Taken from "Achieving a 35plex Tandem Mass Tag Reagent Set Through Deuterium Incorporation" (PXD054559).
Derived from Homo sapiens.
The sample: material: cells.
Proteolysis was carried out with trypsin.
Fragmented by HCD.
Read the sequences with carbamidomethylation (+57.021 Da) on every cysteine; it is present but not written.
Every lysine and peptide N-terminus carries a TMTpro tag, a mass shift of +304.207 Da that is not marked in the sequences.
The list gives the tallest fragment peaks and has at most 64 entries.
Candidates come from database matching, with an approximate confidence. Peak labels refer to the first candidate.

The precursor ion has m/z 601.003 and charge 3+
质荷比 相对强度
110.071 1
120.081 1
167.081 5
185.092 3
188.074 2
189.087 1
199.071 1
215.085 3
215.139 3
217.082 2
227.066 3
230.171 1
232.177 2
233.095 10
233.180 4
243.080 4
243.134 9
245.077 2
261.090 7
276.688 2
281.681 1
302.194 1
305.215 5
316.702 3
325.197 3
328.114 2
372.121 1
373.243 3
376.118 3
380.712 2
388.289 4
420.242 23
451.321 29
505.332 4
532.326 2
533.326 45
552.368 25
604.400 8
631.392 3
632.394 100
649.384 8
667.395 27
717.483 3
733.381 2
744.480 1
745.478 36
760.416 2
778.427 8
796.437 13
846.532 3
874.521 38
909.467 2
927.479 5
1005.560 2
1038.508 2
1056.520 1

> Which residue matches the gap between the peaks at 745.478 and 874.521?
Spacing 129.043 -> glutamate (E), residue mass 129.043.

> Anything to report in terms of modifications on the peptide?
No, there is none to report.

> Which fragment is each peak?
451.321,y1
552.368,y2
276.688,y2++
667.395,y3
796.437,y4
927.479,y5
1056.520,y6
420.242,b1
533.326,b2
632.394,b3
745.478,b4
874.521,b5
1005.560,b6
649.384,y3-H2O
325.197,y3-H2O++
778.427,y4-H2O
909.467,y5-H2O
1038.508,y6-H2O
505.332,a2
604.400,a3
717.483,a4
189.087,int. DT-CO
199.071,int. DT-H2O
215.139,int. IE-CO
217.082,int. DT
227.066,int. ED-H2O
233.095,int. EM-CO
243.080,int. EM-H2O
243.134,int. IE
245.077,int. ED
261.090,int. EM
376.118,int. MED
305.215,whole tag

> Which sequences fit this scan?
DIVIEMEDTK (high, 99%)